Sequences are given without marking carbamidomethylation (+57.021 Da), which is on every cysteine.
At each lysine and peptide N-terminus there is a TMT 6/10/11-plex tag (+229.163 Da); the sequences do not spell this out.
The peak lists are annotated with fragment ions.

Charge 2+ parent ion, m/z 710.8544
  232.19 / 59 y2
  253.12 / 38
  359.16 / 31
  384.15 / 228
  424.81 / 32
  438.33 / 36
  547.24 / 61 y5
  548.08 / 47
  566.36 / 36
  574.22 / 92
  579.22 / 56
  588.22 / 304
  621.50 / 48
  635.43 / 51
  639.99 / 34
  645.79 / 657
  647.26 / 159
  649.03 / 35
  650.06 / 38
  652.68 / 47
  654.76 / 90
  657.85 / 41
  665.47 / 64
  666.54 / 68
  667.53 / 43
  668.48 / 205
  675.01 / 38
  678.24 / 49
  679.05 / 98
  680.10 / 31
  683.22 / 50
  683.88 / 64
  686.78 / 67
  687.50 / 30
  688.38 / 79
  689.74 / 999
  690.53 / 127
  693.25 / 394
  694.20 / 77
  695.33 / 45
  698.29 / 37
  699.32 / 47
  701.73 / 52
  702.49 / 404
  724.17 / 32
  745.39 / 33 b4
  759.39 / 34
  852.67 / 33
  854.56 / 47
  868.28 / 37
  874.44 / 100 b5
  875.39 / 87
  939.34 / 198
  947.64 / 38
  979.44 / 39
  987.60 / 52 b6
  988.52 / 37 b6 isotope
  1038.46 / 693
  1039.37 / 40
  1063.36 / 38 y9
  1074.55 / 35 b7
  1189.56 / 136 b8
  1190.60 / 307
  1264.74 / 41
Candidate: QQCVELSDGR
Reliability: strong
Theoretical neutral mass: 1419.6979 Da
Intensity explained: 7%
Bond coverage: 6 of 9
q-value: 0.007
Protein's organism: Rattus norvegicus
Precursor neutral mass: 1419.694 Da
Order not fixed by the main ion series: Q2-V4, G9-R10

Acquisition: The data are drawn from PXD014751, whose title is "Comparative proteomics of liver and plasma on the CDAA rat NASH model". The sample originates from Rattus norvegicus. Recorded for this sample: strain: Han Wistar (RjHan:WI); time: 12 weeks on diet; diet: CDAA and CSAA animals mixed in one TMT plex. The digest was prepared with trypsin. Tandem mass spectra were obtained on Orbitrap Fusion Lumos by means of CID fragmentation. Fragments were measured at unit resolution, so match them within 0.5 m/z.